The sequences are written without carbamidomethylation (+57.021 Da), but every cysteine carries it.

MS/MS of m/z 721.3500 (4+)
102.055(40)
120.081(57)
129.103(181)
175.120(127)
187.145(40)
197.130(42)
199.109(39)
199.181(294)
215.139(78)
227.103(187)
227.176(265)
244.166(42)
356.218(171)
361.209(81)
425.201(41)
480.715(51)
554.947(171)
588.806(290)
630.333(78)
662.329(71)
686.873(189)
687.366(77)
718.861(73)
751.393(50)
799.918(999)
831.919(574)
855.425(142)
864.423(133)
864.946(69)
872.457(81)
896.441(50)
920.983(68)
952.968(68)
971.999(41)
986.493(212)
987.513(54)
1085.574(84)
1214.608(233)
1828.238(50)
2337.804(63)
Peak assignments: {"175.120": "y1", "361.209": "y5++", "588.806": "y10++", "662.329": "y11++", "718.861": "y12++", "831.919": "y14++", "554.947": "y14+++", "896.441": "y15++", "952.968": "y16++", "630.333": "y11-CH4SO++", "686.873": "y12-CH4SO++", "799.918": "y14-CH4SO++", "920.983": "y16-CH4SO++", "480.715": "b8-H2O++", "102.055": "Imm-E"}
First choice: VCKDM[Oxidation]NLTLEPEIM[Oxidation]PAATDNRYIR
Posterior probability: 0.90
PTMs: oxidation on M5 and oxidation on M14
Molecular formula: C121H200N34O41S3
Theoretical neutral mass: 2881.3772 Da
Backbone bonds with an ion: 8 of 23
Source protein: Aminoacylase-1 (ACY1, Q03154)
Residues the ladder does not order: V1-T8, P11-E12, P15-D19, N20-I23
Another precursor seems to contribute: LIEVNGQNVEGLR (2+, m/z 720.89): b2 227.176, b3 356.218, y8 872.457, y10 1085.574, y11 1214.608

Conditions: This one is from Homo sapiens. The sample: run type: fraction series; material: kidney cortex biopsy, pooled; fraction: gel slice 15. Protease used: trypsin. Acquisition was done on Q Exactive HF.